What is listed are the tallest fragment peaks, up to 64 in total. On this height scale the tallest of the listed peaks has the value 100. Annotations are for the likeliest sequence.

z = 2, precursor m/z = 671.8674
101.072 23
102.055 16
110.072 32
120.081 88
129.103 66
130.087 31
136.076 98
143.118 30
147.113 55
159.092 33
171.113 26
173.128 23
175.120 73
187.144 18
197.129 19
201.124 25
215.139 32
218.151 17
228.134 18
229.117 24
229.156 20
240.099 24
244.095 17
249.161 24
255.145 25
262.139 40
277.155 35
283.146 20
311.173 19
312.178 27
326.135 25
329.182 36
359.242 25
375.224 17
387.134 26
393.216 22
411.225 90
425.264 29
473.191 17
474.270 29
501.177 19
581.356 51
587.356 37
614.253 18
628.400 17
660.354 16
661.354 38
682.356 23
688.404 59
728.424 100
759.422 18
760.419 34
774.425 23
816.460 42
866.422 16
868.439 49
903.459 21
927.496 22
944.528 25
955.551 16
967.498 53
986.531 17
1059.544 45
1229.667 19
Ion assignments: 175.120 [y1+], 359.242 [y3+], 474.270 [y4+], 587.356 [y5+], 688.404 [y6+], 816.460 [y7+], 944.528 [y8+], 1059.544 [y9+], 1229.667 [y11+], 171.113 [b2+], 927.496 [y8-NH3+], 143.118 [a2+], 101.072 [immonium Q]
Suggested sequence: LGLDQQTLDAIR
Confidence: 0.99
Also possible: none found
Mods: none; Formula: C57H99N17O20; Mass error: -3.7 ppm; Protein match: Endoplasmic reticulum lectin (SMACR_09409, A0A8S8ZIY2); Taxon: Sordaria macrospora; Residues whose order the peaks leave open: A10-I11

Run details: The sample material stems from Sordaria macrospora. Recorded for this sample: material: mycelium; medium: biomalt maize medium (BMM), liquid; time: 3 days growth; extract: anti-TagRFP-T pulldown, in-gel tryptic digest. The proteins were cleaved with trypsin. The measurements were made on Q Exactive HF. Note that fragments of known charge are reported as if singly charged.